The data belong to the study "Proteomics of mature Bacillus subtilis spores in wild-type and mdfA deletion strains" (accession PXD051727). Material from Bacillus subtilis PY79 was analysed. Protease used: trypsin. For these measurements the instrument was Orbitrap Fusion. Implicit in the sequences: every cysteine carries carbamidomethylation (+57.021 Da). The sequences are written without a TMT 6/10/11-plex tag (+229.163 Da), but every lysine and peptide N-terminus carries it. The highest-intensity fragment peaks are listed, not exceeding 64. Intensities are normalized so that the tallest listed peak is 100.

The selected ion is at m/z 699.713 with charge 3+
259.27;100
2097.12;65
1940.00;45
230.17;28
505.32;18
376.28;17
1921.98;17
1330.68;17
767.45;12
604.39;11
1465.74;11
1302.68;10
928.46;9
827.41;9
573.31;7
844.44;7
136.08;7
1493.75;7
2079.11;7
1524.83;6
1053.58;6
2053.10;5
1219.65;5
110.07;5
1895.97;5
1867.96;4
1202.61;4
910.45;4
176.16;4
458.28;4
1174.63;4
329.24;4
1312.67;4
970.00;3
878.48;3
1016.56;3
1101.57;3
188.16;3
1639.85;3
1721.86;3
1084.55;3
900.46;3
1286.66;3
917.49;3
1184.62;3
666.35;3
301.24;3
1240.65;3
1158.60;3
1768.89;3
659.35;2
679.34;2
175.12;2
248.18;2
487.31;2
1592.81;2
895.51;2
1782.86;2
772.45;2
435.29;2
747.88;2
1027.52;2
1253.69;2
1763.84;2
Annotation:
m/z 376.28: y1 +K
m/z 505.32: y2 +E
m/z 604.39: y3 +V
m/z 767.45: y4 +Y
m/z 895.51: y5 +Q
m/z 1053.58: y7 +GT
m/z 1253.69: y9 +TV
m/z 1524.83: y11 +RD
m/z 1639.85: y12 +D
m/z 1768.89: y13 +E
m/z 329.24: b1 +V
m/z 458.28: b2 +E
m/z 573.31: b3 +D
m/z 844.44: b5 +RD
m/z 1101.57: b8 +TVG
m/z 1202.61: b9 +T
m/z 1330.68: b10 +Q
m/z 1493.75: b11 +Y
m/z 1592.81: b12 +V
m/z 1721.86: b13 +E
m/z 487.31: y2-H2O
m/z 878.48: y5-NH3
m/z 827.41: b5-NH3
m/z 928.46: b6-NH3
m/z 1027.52: b7-NH3
m/z 1084.55: b8-NH3
m/z 1184.62: b9-H2O
m/z 1312.67: b10-H2O
m/z 301.24: a1
m/z 1174.63: a9
m/z 1302.68: a10
m/z 2097.12: precursor
m/z 136.08: immonium Y
m/z 230.17: tag ion
Leading candidate: VEDRDTVGTQYVEK 0.99
Modified residues: only the fixed ones; Theoretical neutral mass: 2096.1155 Da; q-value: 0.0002; Protein match: Uncharacterized protein YxkC (yxkC, P94356); Residues: 64-77; Species: Bacillus subtilis; Observed mass: 2096.117 Da